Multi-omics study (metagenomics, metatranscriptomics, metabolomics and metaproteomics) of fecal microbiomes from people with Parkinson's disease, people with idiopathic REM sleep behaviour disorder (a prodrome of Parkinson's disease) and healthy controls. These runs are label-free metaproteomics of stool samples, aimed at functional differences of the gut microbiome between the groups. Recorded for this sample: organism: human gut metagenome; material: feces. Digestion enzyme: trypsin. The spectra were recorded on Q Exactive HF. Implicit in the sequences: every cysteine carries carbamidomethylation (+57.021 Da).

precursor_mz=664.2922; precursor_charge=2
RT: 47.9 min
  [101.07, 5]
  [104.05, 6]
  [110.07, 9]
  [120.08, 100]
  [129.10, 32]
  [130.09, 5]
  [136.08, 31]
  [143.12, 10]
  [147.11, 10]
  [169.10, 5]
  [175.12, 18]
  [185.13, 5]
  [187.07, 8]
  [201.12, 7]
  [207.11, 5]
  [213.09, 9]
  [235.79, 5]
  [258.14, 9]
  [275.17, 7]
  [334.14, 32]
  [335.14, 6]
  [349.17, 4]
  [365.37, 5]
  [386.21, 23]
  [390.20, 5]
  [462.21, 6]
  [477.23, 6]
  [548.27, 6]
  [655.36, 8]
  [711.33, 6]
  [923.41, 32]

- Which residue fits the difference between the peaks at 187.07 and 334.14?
  The gap equals 147.07 and corresponds to phenylalanine (F), which has a residue mass of 147.07.

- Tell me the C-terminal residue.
  The residue is lysine (K).

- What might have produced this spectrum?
  ADFAPDYASDQK, secure

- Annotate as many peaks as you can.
  imm(Q) 101.07, imm(F) 120.08, y(1)-H2O 129.10, y(1)-NH3 130.09, imm(Y) 136.08, y(1) 147.11, int(AP) 169.10, b(2) 187.07, int(PD) 213.09, y(2)-NH3 258.14, y(2) 275.17, b(3) 334.14, b(3) isotope 335.14, y(3) 390.20, y(8)^2+ 462.21, y(4) 477.23, y(5) 548.27, y(6) 711.33, y(8) 923.41

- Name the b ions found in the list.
  b2 and b3.

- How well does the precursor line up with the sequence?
  Theory gives m/z 664.2937; the error is then -2.2 ppm.

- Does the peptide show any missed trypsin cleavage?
  Zero missed sites.

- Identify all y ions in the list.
  y1, y2, y3, y4, y5, y6 and y8.